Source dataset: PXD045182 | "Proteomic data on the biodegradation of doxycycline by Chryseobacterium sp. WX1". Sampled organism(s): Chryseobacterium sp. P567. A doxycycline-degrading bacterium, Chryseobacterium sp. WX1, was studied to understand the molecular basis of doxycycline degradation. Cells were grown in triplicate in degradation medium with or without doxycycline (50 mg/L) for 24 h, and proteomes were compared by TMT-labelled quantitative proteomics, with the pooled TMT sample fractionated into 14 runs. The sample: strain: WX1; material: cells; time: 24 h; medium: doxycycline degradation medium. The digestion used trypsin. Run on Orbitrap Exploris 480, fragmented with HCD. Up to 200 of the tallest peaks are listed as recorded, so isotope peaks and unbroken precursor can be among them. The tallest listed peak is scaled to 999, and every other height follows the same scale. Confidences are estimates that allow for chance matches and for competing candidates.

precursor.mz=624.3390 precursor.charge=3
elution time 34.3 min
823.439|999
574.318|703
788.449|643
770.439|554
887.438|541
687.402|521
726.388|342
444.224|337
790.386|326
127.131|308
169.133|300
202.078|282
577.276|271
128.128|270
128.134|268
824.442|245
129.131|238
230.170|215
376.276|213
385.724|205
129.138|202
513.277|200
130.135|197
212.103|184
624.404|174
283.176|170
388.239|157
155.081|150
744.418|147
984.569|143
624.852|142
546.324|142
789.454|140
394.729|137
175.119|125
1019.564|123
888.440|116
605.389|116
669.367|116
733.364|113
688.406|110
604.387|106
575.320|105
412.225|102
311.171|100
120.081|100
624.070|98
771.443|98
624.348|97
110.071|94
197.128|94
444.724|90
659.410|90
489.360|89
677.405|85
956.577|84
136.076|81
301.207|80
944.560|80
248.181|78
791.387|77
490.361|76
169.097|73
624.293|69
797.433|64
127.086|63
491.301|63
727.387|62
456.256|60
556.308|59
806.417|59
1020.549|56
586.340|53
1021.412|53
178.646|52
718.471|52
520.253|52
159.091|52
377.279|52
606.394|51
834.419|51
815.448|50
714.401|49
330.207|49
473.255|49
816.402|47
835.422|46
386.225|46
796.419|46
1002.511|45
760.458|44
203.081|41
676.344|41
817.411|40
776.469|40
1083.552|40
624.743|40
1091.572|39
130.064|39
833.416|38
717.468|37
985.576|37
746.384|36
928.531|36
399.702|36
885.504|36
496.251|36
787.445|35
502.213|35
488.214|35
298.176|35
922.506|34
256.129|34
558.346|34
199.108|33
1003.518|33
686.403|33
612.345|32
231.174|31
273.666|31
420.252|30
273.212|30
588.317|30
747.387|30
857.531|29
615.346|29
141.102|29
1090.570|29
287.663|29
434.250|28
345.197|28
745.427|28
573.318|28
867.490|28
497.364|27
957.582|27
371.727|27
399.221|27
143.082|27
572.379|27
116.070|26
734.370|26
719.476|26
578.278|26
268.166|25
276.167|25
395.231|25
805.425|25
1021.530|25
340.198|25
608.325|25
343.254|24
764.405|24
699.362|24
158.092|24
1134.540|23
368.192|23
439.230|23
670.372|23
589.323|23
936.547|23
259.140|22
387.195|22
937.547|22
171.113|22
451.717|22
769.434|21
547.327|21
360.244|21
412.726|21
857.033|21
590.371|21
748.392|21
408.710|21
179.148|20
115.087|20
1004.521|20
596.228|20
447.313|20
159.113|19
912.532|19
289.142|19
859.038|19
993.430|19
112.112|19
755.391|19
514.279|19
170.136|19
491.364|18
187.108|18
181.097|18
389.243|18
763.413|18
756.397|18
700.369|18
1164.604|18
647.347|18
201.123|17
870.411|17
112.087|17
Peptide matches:
#1 (+229.16)-ASWITPVPGGVGPM(+15.99)TR (confidence 0.99)
Mods: a TMT 6/10/11-plex tag on the N-terminus and oxidation on M14; Elemental formula: C81[13C]4H136N21[15N]O23S; Intensity explained: 66%; Cleavages seen: 15 of 15; Order not shown by the fragments: none
Fragment ions: 112.087 (immonium R-NH3) | 127.086 (int(PG-CO)) | 127.131 (reporter ion) | 128.128 (reporter ion) | 128.134 (reporter ion) | 129.131 (reporter ion) | 129.138 (reporter ion) | 130.135 (reporter ion) | 155.081 (int(PG)) | 158.092 (y1-NH3) | 159.091 (immonium W) | 169.133 (int(PV-CO)) | 170.136 (int(PV-CO) iso1) | 171.113 (int(TP-CO)) | 175.119 (y1) | 181.097 (int(TP-H2O)) | 197.128 (int(PV)) | 199.108 (int(TP)) | 212.103 (y3++) | 230.170 (intact tag) | 231.174 (intact tag iso1) | 259.140 (y2-NH3) | 273.212 (a1) | 276.167 (y2) | 289.142 (y5++) | 298.176 (int(TPV)) | 301.207 (b1) | 311.171 (int(VPGG)) | 360.244 (a2) | 368.192 (int(PGGVG)) | 388.239 (b2) | 389.243 (b2 iso1) | 395.231 (int(TPVP)) | 412.225 (y9-CH4SO++) | 412.726 (y9-CH4SO++ iso1) | 444.224 (y9++) | 444.724 (y9++ iso1) | 456.256 (y4-CH4SO) | 513.277 (y5-CH4SO) | 514.279 (y5-CH4SO iso1) | 520.253 (y4) | 546.324 (a3) | 547.327 (a3 iso1) | 556.308 (b3-H2O) | 574.318 (b3) | 575.320 (b3 iso1) | 577.276 (y5) | 578.278 (y5 iso1) | 612.345 (y6-CH4SO) | 659.410 (a4) | 669.367 (y7-CH4SO) | 670.372 (y7-CH4SO iso1) | 676.344 (y6) | 687.402 (b4) | 688.406 (b4 iso1) | 726.388 (y8-CH4SO) | 727.387 (y8-CH4SO iso1) | 733.364 (y7) | 734.370 (y7 iso1) | 760.458 (a5) | 770.439 (b5-H2O) | 771.443 (b5-H2O iso1) | 788.449 (b5) | 789.454 (b5 iso1) | 790.386 (y8) | 791.387 (y8 iso1) | 823.439 (y9-CH4SO) | 824.442 (y9-CH4SO iso1) | 867.490 (b6-H2O) | 870.411 (y9-NH3) | 885.504 (b6) | 887.438 (y9) | 888.440 (y9 iso1) | 922.506 (y10-CH4SO) | 956.577 (a7) | 957.582 (a7 iso1) | 984.569 (b7) | 985.576 (b7 iso1) | 1019.564 (y11-CH4SO) | 1083.552 (y11)